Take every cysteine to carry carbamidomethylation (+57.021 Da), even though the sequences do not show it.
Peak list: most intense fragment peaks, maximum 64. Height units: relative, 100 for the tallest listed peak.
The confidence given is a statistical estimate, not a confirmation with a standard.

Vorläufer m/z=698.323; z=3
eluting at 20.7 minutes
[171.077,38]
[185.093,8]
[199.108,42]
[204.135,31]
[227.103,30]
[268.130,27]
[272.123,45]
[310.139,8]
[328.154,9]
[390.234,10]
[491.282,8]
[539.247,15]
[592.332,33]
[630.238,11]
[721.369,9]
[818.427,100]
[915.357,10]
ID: STTPTSPSTNDDAPETTSVGK (strong, 90%)
Molecular formula: C84H137N23O39; Bonds covered: 6 of 20; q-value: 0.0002; Measured neutral mass: 2091.947 Da
Annotated peaks:
- b(2)-H2O, 171.077
- int(SP), 185.093
- int(TP), 199.108
- y(2), 204.135
- int(PE), 227.103
- b(3)-H2O, 272.123
- y(4), 390.234
- y(5), 491.282
- y(6), 592.332
- int(PSTNDD), 630.238
- y(7), 721.369
- y(8), 818.427

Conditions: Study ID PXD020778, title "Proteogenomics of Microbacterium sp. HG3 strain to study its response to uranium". Sample from Microbacterium sp. Sample conditions: strain: HG3. Proteins were digested with trypsin. The data come from Q Exactive HF.